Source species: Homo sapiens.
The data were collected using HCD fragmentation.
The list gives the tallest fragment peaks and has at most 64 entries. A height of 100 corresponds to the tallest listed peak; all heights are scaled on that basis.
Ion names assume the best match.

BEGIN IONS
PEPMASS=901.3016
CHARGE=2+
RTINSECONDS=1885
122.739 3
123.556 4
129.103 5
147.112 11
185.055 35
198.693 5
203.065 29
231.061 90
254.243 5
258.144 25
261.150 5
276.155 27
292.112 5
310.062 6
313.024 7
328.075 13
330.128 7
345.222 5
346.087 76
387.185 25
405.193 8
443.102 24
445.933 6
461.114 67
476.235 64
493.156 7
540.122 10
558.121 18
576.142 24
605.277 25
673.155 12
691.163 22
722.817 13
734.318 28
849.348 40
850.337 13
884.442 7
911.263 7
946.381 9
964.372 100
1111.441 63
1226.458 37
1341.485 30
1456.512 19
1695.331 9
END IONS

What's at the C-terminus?
Lysine, written K.

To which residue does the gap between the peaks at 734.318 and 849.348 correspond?
The spacing of 115.030 matches aspartate (D), whose residue mass is 115.027.

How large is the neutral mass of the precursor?
Subtract 1.00728 from the m/z and multiply the result by 2: 1800.589 Da.

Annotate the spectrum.
ion	m/z
y1 +K	147.112
y2 +E	276.155
y3 +E	405.193
y4 +A	476.235
y5 +E	605.277
y6 +E	734.318
y7 +D	849.348
y8 +D	964.372
y9 +F	1111.441
y10 +D	1226.458
y11 +D	1341.485
y12 +D	1456.512
b2 +DD	231.061
b3 +D	346.087
b4 +D	461.114
b5 +D	576.142
b6 +D	691.163
y1-H2O	129.103
y2-H2O	258.144
y3-H2O	387.185
b3-H2O	328.075
b4-H2O	443.102
b5-H2O	558.121
b6-H2O	673.155
a2	203.065
int(EEA)	330.128
int(DDDF)	493.156

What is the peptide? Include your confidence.
DDDDDDFDDEEAEEK, 0.99

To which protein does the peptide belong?
Nucleophosmin (NPM1, P06748), residues 175 to 189.

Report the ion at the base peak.
m/z 964.372 is due to y8, that is, the last 8 residues (DDEEAEEK), charge 1+.